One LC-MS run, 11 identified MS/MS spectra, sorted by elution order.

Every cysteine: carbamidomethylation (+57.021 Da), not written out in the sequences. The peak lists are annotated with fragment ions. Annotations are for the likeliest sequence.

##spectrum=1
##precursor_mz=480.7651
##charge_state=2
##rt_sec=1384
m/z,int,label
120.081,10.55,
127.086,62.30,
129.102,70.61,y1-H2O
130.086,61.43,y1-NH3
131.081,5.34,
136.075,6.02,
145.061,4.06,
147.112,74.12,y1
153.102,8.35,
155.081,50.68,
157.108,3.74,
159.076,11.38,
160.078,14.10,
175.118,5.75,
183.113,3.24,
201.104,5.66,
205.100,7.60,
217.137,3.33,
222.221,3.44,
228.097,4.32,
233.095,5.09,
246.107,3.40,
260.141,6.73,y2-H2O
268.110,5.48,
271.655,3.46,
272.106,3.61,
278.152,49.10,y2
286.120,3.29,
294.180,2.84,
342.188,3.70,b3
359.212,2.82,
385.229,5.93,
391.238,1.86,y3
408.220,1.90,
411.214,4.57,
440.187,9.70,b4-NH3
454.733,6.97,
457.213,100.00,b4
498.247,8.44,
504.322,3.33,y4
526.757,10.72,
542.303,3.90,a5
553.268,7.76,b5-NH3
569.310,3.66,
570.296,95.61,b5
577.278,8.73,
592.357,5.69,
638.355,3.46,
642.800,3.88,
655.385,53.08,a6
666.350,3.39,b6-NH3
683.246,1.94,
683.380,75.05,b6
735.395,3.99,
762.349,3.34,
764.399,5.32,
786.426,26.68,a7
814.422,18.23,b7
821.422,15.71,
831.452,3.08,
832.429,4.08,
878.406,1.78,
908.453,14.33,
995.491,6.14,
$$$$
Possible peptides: {"RGQDLIMK": 0.99}

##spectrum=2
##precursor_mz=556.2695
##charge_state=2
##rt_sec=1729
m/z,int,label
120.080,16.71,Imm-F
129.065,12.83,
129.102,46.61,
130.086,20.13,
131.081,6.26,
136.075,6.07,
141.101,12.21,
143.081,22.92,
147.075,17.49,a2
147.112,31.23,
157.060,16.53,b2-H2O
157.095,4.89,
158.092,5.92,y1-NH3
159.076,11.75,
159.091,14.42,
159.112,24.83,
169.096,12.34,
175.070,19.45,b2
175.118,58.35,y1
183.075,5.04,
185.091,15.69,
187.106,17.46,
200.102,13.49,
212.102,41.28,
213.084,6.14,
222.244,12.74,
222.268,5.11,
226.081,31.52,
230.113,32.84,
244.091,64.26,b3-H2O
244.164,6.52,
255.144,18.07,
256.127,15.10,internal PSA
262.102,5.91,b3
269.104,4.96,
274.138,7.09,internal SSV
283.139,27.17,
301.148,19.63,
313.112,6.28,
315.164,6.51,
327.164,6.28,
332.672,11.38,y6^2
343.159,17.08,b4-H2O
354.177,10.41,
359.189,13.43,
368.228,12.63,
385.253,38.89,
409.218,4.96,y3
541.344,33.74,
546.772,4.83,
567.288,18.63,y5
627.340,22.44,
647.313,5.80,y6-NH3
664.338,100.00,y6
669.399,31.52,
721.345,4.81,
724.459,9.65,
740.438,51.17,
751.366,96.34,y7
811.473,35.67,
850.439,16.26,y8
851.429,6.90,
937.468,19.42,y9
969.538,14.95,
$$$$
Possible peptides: {"SSSVSPSASFR": 0.99}
Likely also present: AASAAAQGVPLR (2+), giving 143.081 (b2), 230.113 (b3), 301.148 (b4), 385.253 (y3), 541.344 (y5), 669.399 (y6), 740.438 (y7), 811.473 (y8), 969.538 (y10)

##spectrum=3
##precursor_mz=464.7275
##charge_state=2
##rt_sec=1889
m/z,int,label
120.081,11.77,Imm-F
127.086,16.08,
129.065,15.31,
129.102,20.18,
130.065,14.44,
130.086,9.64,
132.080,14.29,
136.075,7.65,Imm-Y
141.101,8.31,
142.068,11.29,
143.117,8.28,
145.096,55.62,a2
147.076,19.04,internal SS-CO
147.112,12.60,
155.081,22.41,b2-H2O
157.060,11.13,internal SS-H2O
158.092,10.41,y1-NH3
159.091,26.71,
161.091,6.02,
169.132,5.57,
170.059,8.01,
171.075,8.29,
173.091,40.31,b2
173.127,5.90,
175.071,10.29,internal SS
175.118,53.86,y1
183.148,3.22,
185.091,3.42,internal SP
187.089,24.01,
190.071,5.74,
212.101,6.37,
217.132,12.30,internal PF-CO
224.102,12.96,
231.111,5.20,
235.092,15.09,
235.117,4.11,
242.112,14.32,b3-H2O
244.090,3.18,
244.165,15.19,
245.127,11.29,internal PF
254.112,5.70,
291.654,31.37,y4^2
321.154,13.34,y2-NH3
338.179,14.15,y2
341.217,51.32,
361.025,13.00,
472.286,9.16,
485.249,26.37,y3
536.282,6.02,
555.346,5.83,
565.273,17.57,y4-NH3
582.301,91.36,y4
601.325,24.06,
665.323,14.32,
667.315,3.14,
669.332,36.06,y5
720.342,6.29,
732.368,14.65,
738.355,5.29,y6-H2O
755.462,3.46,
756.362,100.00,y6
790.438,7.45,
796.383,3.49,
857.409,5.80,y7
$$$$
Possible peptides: {"ATSSPFYR": 0.99}

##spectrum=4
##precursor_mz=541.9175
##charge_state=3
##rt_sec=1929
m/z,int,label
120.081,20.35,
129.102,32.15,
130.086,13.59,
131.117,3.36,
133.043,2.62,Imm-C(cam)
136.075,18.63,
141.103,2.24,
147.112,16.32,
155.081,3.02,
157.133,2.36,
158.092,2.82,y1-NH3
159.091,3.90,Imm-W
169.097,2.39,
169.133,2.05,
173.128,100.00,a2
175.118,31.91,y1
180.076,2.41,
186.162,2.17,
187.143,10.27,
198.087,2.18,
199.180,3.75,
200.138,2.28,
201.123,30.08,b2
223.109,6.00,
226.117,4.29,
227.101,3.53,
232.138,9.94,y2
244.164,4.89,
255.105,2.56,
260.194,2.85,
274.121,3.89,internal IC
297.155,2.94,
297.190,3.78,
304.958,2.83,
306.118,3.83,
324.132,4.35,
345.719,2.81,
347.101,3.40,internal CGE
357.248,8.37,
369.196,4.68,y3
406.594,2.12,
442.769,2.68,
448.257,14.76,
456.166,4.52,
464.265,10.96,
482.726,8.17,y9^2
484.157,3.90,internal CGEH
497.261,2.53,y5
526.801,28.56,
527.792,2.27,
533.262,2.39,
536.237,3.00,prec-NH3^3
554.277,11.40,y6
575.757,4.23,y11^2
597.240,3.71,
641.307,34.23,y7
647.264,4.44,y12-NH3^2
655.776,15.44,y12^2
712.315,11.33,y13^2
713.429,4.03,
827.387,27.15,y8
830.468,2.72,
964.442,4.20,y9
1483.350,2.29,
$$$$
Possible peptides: {"SLICGEHWSGGAHGR": 0.99}

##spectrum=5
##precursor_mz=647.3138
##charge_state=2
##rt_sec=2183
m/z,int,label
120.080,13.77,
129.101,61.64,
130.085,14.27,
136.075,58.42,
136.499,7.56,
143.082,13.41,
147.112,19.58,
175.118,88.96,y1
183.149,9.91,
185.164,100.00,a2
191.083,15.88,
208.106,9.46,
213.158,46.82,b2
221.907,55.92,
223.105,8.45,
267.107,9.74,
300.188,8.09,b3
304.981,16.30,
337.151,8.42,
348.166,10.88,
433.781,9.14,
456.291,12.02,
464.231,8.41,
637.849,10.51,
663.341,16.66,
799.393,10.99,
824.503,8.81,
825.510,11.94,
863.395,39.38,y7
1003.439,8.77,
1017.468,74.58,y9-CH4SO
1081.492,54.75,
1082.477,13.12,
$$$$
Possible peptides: {"IVSMNENM(+15.99)ALR": 0.90}

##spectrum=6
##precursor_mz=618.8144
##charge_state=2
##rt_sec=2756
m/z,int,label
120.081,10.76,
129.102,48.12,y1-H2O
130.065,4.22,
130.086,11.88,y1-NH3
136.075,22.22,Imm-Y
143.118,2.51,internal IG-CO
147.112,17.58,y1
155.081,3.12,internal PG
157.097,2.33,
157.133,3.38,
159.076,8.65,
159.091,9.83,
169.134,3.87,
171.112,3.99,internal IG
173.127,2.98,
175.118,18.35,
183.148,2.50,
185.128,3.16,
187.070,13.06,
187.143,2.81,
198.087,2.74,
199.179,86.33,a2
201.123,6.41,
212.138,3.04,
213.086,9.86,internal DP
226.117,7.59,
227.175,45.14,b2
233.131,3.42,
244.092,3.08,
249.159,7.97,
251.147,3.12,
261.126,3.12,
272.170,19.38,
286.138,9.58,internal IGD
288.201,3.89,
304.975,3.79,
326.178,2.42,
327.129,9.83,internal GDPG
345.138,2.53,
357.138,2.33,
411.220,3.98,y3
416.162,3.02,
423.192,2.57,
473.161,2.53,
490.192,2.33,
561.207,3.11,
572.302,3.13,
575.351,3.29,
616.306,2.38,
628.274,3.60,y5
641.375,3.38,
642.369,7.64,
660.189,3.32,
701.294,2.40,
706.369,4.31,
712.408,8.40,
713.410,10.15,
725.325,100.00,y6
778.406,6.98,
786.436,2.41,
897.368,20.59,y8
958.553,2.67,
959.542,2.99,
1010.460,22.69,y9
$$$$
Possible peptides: {"ILIGDPGCTYK": 0.99}

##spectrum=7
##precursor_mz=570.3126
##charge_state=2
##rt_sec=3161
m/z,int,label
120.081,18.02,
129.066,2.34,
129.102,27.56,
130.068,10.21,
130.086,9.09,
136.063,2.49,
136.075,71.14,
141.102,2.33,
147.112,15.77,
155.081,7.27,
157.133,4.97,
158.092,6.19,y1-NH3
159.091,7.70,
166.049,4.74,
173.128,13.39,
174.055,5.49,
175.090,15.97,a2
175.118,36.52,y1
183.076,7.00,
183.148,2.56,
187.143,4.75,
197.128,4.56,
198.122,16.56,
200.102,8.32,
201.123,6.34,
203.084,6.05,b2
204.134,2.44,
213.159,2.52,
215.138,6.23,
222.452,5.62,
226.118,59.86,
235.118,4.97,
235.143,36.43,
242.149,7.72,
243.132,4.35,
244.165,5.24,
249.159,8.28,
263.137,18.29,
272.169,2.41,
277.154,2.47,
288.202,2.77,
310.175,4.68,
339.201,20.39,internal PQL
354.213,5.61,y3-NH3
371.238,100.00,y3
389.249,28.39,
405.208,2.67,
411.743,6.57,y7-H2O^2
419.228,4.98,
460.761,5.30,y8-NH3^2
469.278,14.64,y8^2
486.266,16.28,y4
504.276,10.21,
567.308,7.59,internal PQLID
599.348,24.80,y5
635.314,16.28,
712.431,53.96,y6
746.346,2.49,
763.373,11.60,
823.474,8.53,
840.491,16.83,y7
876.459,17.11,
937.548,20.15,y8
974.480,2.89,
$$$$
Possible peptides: {"MAPQLIDPVR": 0.99}

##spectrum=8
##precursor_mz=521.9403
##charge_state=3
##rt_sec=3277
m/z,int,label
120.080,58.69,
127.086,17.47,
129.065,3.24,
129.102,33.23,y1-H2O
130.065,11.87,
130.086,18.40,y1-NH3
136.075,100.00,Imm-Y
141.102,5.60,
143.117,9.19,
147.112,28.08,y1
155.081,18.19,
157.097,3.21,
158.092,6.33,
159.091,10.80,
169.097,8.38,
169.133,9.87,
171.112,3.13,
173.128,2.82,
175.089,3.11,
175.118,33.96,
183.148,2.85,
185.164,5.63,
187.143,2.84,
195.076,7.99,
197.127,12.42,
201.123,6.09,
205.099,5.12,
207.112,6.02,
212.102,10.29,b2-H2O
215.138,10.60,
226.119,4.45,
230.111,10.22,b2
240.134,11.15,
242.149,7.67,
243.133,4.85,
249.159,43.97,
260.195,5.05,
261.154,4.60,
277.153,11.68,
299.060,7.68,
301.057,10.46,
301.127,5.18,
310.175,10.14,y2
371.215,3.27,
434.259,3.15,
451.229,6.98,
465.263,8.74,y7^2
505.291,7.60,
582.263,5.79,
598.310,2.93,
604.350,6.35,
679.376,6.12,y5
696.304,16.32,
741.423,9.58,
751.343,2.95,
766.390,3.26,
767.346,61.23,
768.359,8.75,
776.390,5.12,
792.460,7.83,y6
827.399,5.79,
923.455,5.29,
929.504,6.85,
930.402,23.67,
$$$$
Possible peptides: {"TQELYHLQLQYK": 0.99}

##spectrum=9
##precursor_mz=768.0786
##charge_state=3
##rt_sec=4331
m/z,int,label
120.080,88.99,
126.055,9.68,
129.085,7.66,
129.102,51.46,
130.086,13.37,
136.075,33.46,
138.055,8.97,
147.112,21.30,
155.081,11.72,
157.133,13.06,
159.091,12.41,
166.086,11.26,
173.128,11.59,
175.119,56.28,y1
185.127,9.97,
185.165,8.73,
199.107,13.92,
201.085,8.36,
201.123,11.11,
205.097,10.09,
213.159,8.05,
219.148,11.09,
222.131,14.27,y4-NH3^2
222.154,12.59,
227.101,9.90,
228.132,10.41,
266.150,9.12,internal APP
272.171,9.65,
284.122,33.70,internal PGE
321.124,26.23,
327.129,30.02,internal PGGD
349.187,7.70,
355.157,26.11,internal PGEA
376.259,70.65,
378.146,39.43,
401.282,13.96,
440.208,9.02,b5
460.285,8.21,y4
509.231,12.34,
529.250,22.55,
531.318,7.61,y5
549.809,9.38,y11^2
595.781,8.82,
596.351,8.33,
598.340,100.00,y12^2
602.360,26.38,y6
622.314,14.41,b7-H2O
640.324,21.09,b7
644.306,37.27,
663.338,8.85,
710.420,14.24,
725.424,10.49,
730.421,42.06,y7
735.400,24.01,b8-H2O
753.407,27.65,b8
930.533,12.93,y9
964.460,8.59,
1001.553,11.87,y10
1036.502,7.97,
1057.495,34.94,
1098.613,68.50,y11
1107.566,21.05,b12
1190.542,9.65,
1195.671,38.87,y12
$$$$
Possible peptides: {"LPGGDLSLPGEAPPATVQAATLAR": 0.90}

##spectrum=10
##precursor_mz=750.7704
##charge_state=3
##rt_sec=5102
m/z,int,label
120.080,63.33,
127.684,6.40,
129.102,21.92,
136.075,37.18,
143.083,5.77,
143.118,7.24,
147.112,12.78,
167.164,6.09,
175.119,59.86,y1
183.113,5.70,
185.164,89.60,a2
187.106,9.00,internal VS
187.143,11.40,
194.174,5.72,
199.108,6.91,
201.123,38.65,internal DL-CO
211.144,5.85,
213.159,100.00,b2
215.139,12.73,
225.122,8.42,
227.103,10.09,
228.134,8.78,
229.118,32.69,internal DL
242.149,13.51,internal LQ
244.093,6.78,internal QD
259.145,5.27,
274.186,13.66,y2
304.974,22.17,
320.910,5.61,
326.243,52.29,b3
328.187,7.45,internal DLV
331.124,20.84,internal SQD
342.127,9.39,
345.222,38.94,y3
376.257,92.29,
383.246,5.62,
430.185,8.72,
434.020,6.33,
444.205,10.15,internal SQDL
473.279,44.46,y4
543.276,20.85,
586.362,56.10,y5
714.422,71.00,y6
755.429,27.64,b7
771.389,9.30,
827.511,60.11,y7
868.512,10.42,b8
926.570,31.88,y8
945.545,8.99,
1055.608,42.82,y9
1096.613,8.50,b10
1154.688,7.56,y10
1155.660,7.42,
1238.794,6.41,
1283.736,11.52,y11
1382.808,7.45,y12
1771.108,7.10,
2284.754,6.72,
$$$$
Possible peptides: {"VIIVSQDLVEVEVLQLQAVR": 0.99}

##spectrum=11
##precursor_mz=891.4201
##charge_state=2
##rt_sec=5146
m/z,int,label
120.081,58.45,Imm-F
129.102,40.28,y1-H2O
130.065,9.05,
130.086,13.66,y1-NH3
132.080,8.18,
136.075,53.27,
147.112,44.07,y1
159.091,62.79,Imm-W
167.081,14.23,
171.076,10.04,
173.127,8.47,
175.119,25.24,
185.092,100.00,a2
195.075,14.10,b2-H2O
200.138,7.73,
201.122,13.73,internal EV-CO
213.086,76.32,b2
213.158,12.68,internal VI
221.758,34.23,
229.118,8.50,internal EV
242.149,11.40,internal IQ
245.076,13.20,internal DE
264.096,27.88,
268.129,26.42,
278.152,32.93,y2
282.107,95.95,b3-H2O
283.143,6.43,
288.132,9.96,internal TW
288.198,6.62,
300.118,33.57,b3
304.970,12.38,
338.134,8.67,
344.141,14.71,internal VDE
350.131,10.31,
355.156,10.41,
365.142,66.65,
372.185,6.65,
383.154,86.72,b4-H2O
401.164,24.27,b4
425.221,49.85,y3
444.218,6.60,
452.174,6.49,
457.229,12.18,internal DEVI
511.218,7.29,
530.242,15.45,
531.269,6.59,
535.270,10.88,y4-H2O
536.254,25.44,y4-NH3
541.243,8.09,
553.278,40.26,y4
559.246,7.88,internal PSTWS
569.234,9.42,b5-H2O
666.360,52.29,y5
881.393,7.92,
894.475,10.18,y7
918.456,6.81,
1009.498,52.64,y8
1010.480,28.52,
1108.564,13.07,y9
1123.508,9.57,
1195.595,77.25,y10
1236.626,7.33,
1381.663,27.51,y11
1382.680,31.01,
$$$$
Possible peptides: {"DPSTWSVDEVIQFMK": 0.99}

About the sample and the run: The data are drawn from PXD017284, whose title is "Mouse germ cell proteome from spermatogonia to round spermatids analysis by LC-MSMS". In terms of species, the sample is from Mus musculus. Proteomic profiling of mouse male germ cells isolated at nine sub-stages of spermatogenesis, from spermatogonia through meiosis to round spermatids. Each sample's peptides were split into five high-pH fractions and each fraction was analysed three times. Experimental condition: material: male germ cells; fraction: fraction 3. Digestion of the proteins employed trypsin. Spectra were acquired by HCD fragmentation; the instrument was Q Exactive HF.